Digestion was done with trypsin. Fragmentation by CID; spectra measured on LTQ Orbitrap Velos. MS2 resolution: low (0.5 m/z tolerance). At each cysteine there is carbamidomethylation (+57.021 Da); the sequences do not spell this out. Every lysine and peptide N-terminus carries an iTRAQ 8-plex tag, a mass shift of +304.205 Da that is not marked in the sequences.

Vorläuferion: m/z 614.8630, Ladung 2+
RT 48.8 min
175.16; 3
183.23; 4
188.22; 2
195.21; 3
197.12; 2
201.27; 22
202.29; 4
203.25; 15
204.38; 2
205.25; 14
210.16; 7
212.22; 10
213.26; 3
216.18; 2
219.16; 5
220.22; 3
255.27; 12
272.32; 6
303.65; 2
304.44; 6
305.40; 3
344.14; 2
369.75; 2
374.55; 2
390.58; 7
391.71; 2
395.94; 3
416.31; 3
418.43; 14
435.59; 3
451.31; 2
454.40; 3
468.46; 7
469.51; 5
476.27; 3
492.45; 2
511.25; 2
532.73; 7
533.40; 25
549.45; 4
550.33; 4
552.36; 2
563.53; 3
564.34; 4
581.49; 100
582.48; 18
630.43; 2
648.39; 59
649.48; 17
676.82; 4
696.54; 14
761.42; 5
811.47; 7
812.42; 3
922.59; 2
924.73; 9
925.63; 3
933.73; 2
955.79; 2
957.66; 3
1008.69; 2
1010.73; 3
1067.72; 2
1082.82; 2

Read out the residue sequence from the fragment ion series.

The 2+ precursor at m/z 614.8630 corresponds to a neutral mass of 1227.711 Da.

y series | from C-terminus | start H2O + H+ (19.018):
y1 175.16: +156.14 = R
y2 272.32: +97.16 = P
y4 468.46: +196.14 = a mass that would fit P + V
y5 581.49: +113.03 = L/I
y6 696.54: +115.05 = D
y7 811.47: +114.93 = D
From the end of the y ladder to the whole peptide (MH+): 417.25 = L/I with the terminal +304.21

b ladder as read from the N-terminus, with a proton (1.007) as the base:
b1 418.43: +417.42 = L/I with the terminal +304.21
b2 533.40: +114.97 = D
b3 648.39: +114.99 = D
b4 761.42: +113.03 = L/I
b6 957.66: +196.24 = a mass that would fit P + V
From the end of the b ladder to the whole peptide (MH+, less water): 253.05 = a mass that would fit P + R

From these steps alone: LDDL{196.24}PR. I and L are not distinguished.

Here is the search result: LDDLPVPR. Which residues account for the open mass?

196.24 Da is PV, whose residues add up to 196.121.
The whole peptide comes to 1227.713 Da, against 1227.711 measured.

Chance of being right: 99%
Interpreted peaks: 175.16 y(1) | 255.27 y(2)-NH3 | 272.32 y(2) | 418.43 b(1) | 468.46 y(4) | 533.40 b(2) | 581.49 y(5) | 582.48 y(5) 13C | 630.43 b(3)-H2O | 648.39 b(3) | 649.48 b(3) 13C | 696.54 y(6) | 761.42 b(4) | 811.47 y(7) | 812.42 y(7) 13C | 957.66 b(6)